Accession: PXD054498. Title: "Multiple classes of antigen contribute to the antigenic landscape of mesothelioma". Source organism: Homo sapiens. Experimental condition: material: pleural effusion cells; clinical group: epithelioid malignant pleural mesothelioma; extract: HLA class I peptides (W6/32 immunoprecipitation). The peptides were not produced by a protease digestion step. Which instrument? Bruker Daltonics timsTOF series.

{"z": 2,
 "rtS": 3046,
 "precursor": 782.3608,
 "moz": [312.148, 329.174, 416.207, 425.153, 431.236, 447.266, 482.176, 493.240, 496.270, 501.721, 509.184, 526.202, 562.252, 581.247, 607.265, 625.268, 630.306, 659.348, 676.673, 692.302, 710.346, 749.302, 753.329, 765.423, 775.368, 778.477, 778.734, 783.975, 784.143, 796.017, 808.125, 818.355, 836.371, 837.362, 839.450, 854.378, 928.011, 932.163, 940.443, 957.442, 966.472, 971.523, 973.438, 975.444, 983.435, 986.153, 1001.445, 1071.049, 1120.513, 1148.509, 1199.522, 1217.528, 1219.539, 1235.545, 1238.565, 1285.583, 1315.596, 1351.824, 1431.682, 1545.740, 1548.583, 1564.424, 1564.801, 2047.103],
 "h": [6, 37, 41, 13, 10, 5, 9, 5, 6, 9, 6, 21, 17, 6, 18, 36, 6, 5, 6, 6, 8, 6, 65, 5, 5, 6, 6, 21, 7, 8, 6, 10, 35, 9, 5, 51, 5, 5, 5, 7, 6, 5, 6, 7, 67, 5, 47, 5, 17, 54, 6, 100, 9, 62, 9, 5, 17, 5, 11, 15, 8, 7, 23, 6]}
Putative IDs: {"[+42.0106]-MNHTVQTFFSPVN": "firm"}
Chemical formula: C70H102N18O21S; Precursor error: -7.5 ppm; Intensity explained: 69%; Bond coverage: 9 of 12; Precursor neutral mass: 1562.707 Da
Ion assignments: 1217.53 [b10-H2O], 983.44 [b8-H2O], 753.33 [b6], 1235.55 [b10], 1148.51 [b9], 854.38 [b7], 1001.45 [b8], 416.21 [y4], 329.17 [y3], 625.27 [b5], 836.37 [b7-H2O], 526.20 [b4], 607.27 [b5-H2O], 1120.51 [a9], 425.15 [b3], 1431.68 [b12], 837.36 [b7-NH3], 710.35 [y6], 630.31 [y11-NH3^2], 509.18 [b4-NH3], 973.44 [a8], 312.15 [y3-NH3]